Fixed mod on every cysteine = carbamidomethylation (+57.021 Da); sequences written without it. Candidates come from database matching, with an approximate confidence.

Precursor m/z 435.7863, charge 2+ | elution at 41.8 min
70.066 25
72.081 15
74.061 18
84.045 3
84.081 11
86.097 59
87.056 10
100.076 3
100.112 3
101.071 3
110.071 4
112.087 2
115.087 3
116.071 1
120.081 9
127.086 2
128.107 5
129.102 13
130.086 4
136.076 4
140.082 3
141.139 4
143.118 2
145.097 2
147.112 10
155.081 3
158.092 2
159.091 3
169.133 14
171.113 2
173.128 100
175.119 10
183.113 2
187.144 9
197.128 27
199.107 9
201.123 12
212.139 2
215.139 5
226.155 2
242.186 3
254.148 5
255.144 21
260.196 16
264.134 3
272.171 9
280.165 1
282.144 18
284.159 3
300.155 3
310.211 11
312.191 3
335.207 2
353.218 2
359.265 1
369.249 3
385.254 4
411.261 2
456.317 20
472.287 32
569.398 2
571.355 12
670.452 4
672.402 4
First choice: SLTLPVLK 99%
Chemical formula: C41H75N9O11
Error: -0.6 ppm
Bonds covered: 6 of 7
Observed mass: 869.558 Da
Assigned peaks:
  70.066 imm P
  72.081 imm V
  74.061 imm T
  84.081 imm K-NH3
  86.097 imm L/I
  129.102 y1-H2O
  130.086 y1-NH3
  147.112 y1
  169.133 int PV-CO
  173.128 a2
  183.113 b2-H2O
  187.144 int LT-CO
  197.128 int PV
  201.123 b2
  215.139 int LT
  242.186 y2-H2O
  260.196 y2
  284.159 b3-H2O
  310.211 int LPV
  312.191 int TLP
  359.265 y3
  411.261 int TLPV
  456.317 y4
  569.398 y5
  670.452 y6

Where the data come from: Peptides were generated by digestion with trypsin. Dissociation method: HCD.